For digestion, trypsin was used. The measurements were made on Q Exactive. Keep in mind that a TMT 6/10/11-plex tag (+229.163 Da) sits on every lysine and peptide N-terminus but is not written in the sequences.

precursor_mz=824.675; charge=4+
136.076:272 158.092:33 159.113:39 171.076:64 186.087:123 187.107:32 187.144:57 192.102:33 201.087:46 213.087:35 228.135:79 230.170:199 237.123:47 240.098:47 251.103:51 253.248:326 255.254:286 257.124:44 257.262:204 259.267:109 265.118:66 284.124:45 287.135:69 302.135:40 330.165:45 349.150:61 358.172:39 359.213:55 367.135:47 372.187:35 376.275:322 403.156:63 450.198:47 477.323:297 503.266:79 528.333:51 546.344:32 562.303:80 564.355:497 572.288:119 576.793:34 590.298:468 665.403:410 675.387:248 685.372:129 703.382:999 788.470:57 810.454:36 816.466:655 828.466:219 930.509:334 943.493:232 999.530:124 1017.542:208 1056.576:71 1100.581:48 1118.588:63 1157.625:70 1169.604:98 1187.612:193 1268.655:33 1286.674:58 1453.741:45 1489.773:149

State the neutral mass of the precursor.
From (m/z − 1.00728) × 4 we get 3294.671 Da.

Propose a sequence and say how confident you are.
EGSSIINSTSVNAYTGQAETLDYTSTK (prob. 99%)

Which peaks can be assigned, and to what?
m/z 376.275: y1 +K
m/z 477.323: y2 +T
m/z 564.355: y3 +S
m/z 665.403: y4 +T
m/z 828.466: y5 +Y
m/z 943.493: y6 +D
m/z 1056.576: y7 +L
m/z 1157.625: y8 +T
m/z 1286.674: y9 +E
m/z 359.213: b1 +E
m/z 503.266: b3 +GS
m/z 590.298: b4 +S
m/z 703.382: b5 +I
m/z 816.466: b6 +I
m/z 930.509: b7 +N
m/z 1017.542: b8 +S
m/z 1118.588: b9 +T
m/z 1489.773: b13
m/z 546.344: y3-H2O
m/z 810.454: y5-H2O
m/z 1268.655: y9-H2O
m/z 572.288: b4-H2O
m/z 685.372: b5-H2O
m/z 999.530: b8-H2O
m/z 1100.581: b9-H2O
m/z 1187.612: b10-H2O
m/z 562.303: a4
m/z 675.387: a5
m/z 788.470: a6
m/z 158.092: NA-CO internal
m/z 159.113: SV-CO internal
m/z 186.087: NA internal
m/z 187.107: SV internal
m/z 201.087: AE internal
m/z 228.135: IN internal
m/z 237.123: YT-CO internal
m/z 257.124: GQA internal
m/z 265.118: YT internal
m/z 284.124: AET-H2O internal
m/z 287.135: TGQ internal
m/z 302.135: AET internal
m/z 330.165: TLD internal
m/z 349.150: NAY internal
m/z 358.172: TGQA internal
m/z 372.187: SVNA internal
m/z 450.198: NAYT internal
m/z 136.076: immonium Y
m/z 230.170: tag ion

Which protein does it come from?
NADPH-dependent aldehyde reductase 1 (KIW84_040221, A0A9D4X4R2, Pisum sativum), residues 175 to 201.

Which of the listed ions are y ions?
y1, y2, y3, y4, y5, y6, y7, y8 and y9.